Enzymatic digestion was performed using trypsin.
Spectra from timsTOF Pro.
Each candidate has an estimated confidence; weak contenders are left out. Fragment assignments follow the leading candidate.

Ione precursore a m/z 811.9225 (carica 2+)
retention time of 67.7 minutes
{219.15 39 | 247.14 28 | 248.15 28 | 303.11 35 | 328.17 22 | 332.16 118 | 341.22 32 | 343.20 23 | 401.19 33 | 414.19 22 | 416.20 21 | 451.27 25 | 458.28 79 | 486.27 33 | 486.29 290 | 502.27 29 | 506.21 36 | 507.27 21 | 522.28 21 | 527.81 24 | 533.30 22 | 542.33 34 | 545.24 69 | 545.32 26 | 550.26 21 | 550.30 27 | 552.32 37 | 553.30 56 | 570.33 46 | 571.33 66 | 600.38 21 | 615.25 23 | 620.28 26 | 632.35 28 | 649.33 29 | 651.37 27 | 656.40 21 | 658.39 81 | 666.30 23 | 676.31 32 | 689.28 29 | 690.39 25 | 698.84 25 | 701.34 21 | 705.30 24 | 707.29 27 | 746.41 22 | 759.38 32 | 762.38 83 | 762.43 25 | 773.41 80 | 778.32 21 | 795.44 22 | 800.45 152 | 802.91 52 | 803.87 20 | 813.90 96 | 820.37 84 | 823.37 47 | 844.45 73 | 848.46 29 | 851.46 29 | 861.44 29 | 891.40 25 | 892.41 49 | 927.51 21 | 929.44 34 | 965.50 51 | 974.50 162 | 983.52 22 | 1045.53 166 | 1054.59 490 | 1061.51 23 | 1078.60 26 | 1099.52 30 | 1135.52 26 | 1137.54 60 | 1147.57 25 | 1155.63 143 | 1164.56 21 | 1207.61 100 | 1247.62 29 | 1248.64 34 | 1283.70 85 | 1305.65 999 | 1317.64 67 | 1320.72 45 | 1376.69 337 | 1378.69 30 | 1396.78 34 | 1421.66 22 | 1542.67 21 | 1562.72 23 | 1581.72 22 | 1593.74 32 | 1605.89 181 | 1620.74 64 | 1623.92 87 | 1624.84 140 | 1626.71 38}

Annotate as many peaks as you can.
y4 486.29, y6 656.40, y8 800.45, y9 974.50, y10 1045.53, y12 1305.65, y13 1376.69, y14^2 762.38, b2 247.14, b7 823.37, b11 1137.54, a2 219.15, p-H2O^2 802.91, int(AC(pam)G) 303.11, int(APY) 332.16

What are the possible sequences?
{"VFAPYAC(pam)GSGIPEIK": "99%"}

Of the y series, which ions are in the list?
y4, y6, y8, y9, y10, y12, y13 and y14.

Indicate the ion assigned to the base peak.
m/z: 1305.65 | Ion: y12 | Description: the last 12 residues (PYACGSGIPEIK), charge 1+

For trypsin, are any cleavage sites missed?
None present.

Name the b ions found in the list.
b2, b7 and b11.